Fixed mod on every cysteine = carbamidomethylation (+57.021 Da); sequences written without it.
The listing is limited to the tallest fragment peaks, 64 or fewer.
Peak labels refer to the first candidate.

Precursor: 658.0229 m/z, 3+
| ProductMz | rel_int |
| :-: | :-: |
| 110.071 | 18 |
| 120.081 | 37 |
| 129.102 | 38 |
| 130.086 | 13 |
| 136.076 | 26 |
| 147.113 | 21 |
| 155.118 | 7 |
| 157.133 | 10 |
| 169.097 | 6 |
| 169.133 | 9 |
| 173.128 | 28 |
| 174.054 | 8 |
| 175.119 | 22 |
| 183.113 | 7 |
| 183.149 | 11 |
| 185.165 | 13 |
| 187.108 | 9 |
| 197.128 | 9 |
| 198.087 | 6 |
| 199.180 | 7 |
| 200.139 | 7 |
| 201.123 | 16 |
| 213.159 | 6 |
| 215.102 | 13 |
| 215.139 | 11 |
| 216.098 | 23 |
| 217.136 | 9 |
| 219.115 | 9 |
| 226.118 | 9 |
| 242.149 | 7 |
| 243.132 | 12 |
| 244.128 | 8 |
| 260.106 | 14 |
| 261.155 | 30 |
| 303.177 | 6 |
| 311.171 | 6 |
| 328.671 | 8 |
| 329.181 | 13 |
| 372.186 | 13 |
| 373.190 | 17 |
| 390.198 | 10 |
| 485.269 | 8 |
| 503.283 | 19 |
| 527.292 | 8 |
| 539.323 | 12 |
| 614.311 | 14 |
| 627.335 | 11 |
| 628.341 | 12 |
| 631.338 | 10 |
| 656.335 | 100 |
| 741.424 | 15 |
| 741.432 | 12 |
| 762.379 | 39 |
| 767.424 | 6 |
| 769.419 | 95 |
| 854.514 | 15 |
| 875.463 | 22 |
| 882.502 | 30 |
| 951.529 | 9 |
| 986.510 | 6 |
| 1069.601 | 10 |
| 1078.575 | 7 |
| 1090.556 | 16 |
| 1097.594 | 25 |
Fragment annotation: 147.113 [y1], 261.155 [y2], 390.198 [y3], 503.283 [y4], 631.338 [y5], 762.379 [y6], 875.463 [y7], 1090.556 [y9], 527.292 [b4], 656.335 [b5], 328.671 [b5++], 769.419 [b6], 882.502 [b7], 485.269 [b8++], 1097.594 [b9], 129.102 [y1-H2O], 130.086 [y1-NH3], 244.128 [y2-NH3], 372.186 [y3-H2O], 614.311 [y5-NH3], 951.529 [b8-H2O], 628.341 [a5], 741.424 [a6], 1069.601 [a9], 173.128 [int IS-CO], 183.113 [int IS-H2O], 198.087 [int SQ-H2O], 201.123 [int IS], 215.139 [int EI-CO], 216.098 [int SQ], 242.149 [int QL], 243.132 [int EI], 260.106 [int MQ], 311.171 [int ISQ-H2O], 329.181 [int ISQ], 373.190 [int QLM]
Shortlist:
- LREQEIISQLMQLENK	near certain
Modifications: none
Formula: C84H146N24O28S
Precursor error: +0.5 ppm
Matched intensity: 70%
Bonds covered: 12 of 15
Neutral mass: 1971.047 Da
Stretches of unproven order: L1-Q4

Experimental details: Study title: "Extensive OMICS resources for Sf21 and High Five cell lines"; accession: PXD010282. Organisms in this study: Spodoptera frugiperda and Trichoplusia ni. Sample details: strain: Sf21; material: cells; extract: tryptic peptides, high pH reversed-phase prefractionated; method: MaxQuant Andromeda peak list, HCD FTMS. Proteins were digested with trypsin. The software merged each recognised isotope cluster into one peak at charge 1.